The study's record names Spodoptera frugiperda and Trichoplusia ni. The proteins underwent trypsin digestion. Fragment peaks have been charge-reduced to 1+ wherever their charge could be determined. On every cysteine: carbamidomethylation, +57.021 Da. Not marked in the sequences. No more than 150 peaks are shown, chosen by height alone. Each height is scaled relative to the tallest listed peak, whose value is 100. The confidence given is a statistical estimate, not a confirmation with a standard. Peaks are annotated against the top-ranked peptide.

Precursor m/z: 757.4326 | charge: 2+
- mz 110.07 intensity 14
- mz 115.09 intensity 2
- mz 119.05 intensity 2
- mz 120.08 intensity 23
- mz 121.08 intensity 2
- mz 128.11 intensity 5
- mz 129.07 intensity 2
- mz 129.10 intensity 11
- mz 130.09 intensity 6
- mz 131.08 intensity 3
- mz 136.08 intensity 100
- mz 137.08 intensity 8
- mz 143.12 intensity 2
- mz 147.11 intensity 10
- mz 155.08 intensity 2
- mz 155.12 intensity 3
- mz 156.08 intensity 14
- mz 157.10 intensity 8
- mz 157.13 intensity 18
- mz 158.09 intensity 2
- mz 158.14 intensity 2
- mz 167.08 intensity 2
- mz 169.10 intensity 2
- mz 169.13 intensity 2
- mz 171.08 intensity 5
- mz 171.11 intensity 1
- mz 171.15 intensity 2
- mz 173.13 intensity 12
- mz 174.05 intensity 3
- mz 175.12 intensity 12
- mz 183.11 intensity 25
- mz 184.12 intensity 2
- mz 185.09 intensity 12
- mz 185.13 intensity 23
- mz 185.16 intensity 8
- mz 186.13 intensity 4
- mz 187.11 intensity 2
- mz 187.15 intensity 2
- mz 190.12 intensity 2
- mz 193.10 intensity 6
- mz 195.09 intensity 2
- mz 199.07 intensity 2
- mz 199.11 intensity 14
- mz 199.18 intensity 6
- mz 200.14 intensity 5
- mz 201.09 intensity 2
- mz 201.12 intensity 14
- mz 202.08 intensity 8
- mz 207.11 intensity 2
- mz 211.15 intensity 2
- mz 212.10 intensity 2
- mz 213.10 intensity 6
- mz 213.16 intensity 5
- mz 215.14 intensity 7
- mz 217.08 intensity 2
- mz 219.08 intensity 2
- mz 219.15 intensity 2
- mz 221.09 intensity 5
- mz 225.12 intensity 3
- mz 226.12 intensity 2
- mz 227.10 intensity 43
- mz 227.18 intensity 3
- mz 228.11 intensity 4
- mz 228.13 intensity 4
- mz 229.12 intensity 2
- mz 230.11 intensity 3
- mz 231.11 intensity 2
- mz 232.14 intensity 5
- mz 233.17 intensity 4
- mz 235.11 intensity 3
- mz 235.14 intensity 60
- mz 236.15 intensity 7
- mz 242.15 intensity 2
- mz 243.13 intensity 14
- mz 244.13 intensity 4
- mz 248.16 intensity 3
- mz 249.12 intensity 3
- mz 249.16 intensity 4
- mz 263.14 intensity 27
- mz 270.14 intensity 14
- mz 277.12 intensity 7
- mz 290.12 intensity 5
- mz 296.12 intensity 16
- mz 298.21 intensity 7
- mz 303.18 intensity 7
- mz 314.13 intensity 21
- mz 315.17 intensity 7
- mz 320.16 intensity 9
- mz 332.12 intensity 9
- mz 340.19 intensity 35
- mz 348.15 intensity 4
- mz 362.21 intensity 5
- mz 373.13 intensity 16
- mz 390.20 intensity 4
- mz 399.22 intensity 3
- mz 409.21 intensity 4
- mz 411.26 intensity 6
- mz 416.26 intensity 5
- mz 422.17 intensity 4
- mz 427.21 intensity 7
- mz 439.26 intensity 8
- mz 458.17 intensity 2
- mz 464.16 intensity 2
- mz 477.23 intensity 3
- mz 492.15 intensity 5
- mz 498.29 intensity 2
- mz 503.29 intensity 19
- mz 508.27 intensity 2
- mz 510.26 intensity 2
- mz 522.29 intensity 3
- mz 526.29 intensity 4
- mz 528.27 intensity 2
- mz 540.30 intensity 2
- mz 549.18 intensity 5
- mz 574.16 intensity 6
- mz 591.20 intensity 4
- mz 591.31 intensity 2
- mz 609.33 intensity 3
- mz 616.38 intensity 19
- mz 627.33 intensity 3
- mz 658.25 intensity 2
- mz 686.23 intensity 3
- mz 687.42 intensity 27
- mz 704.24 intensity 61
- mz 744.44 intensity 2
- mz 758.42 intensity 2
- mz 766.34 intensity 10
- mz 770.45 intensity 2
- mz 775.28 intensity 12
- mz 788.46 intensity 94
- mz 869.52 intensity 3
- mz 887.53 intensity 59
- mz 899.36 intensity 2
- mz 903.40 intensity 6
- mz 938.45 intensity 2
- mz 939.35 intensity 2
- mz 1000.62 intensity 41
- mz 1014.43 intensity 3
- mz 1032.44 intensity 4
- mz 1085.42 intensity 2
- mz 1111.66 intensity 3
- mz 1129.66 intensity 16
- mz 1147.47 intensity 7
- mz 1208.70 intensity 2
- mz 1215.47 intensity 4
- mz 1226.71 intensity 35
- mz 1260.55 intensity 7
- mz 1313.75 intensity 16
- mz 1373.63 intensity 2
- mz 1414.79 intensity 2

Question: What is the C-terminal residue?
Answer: R = arginine.

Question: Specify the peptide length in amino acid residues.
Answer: 15 residues in total.

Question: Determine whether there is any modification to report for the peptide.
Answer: The answer is no.

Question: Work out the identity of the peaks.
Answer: 788.46: y8 | 887.53: y9 | 1000.62: y10 | 340.19: internal-PEL | 1226.71: y12 | 687.42: y7 | 183.11: b2-18 | 314.13: internal-SPE | 616.38: y6 | 503.29: y5 | 1129.66: y11 | 296.12: internal-SPE-18 | 1313.75: y13 | 201.12: b2 | 270.14: b3-18 | 175.12: y1 | 173.13: a2 | 439.26: internal-PELV | 303.18: y3 | 416.26: y4 | 232.14: y2 | 1111.66: y11-18 | 869.52: y9-18 | 627.33: b6 | 158.09: y1-17 | 1208.70: y12-18 | 1414.79: y14 | 540.30: internal-PELVT | 242.15: internal-LAG | 770.45: y8-18 | 184.12: b2-18+i

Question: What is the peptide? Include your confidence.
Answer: VTSPELVTALSLAGR
Assignment confidence: 99%